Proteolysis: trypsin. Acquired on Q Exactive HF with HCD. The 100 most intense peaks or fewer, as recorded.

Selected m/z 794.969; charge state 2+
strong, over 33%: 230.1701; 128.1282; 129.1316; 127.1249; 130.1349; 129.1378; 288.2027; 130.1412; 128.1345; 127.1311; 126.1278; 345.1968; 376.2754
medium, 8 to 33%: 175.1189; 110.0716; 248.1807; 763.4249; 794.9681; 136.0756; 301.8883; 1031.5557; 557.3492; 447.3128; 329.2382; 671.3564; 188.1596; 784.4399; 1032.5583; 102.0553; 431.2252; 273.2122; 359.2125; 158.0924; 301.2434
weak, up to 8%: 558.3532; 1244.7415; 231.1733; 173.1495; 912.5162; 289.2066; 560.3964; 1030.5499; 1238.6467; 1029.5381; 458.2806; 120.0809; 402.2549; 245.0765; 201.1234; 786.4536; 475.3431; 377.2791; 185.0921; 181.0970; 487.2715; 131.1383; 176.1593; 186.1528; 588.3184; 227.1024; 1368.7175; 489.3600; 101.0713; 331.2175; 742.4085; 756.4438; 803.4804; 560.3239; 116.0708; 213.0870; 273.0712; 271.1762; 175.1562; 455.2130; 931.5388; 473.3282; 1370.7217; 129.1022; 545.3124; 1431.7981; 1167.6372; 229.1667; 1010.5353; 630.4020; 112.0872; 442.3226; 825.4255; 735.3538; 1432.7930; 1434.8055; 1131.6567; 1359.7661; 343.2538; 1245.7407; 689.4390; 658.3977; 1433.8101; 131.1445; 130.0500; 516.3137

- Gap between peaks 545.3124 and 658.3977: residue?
  The difference is 113.0853, which corresponds to leucine or isoleucine (L/I), residue mass 113.0841.

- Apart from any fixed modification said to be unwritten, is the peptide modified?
  Yes - a TMT 6/10/11-plex tag on the N-terminus, deamidation on N1 and a TMT 6/10/11-plex tag on K10.

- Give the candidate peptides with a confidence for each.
  - (tmt)-N(deam)LSLQNEIAK(tmt) 0.99

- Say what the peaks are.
  101.0713 (imm(Q)), 102.0553 (imm(E)), 126.1278 (tag reporter), 127.1249 (tag reporter), 127.1311 (tag reporter), 128.1282 (tag reporter), 128.1345 (tag reporter), 129.1316 (tag reporter), 129.1378 (tag reporter), 130.1349 (tag reporter), 130.1412 (tag reporter), 131.1383 (tag reporter), 131.1445 (tag reporter), 230.1701 (cleaved tag), 231.1733 (cleaved tag isotope), 345.1968 (b1), 376.2754 (y1), 377.2791 (y1 isotope), 447.3128 (y2), 458.2806 (b2), 545.3124 (b3), 560.3964 (y3), 630.4020 (a4), 658.3977 (b4), 689.4390 (y4), 786.4536 (b5), 794.9681 (precursor++), 803.4804 (y5), 931.5388 (y6), 1029.5381 (b7), 1030.5499 (b7 isotope), 1131.6567 (y8), 1244.7415 (y9), 1245.7407 (y9 isotope)

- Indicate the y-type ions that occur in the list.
  y1, y2, y3, y4, y5, y6, y8 and y9.

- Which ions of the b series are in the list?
  b1, b2, b3, b4, b5 and b7.